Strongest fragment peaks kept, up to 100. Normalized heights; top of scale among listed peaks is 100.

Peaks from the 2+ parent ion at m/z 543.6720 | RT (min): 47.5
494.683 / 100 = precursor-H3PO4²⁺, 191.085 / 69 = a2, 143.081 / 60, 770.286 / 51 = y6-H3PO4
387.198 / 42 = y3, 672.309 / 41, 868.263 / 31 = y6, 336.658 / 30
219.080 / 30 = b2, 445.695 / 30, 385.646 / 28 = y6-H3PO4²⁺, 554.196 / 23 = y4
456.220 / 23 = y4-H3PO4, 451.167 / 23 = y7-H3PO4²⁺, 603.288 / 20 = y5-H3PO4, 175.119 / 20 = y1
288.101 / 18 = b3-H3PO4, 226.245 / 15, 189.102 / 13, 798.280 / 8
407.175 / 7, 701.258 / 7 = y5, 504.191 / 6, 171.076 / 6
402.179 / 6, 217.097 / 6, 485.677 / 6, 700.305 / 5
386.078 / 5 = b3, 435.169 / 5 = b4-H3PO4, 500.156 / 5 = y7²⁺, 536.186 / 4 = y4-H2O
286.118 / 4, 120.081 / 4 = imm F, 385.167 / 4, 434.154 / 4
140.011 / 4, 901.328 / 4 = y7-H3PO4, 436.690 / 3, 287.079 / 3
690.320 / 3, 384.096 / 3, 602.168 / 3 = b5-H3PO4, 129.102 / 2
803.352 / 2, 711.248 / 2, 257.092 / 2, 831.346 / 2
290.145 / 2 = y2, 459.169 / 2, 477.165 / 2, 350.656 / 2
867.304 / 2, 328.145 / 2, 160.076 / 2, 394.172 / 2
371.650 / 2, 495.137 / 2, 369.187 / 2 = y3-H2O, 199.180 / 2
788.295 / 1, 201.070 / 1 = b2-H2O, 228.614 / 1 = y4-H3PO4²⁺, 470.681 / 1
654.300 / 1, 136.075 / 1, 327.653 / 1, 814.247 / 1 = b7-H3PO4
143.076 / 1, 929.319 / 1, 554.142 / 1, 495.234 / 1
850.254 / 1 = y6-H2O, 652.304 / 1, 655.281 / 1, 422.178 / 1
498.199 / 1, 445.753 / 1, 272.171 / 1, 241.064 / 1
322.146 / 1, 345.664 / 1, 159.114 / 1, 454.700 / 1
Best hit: SMS[+79.9663]FS[+79.9663]PDR
Reliability: 0.99
Other candidates: none in contention
Modified residues: phosphorylation on S3 and phosphorylation on S5; Chemical formula: C38H61N11O20P2S; Monoisotopic mass: 1085.3290 Da; Bonds covered: 7 of 7; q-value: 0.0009

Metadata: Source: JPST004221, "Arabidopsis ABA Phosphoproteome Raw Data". Organism: Arabidopsis thaliana. Conditions of this sample: strain: Col-0; genotype: wild type; material: root; treatment: abscisic acid (ABA); dose: 50 µM; time: 0 min; extract: phosphopeptide enrichment (HAMMOC). The peptides result from digestion with trypsin. The fragmentation method was HCD, and the measurements were made on Q Exactive.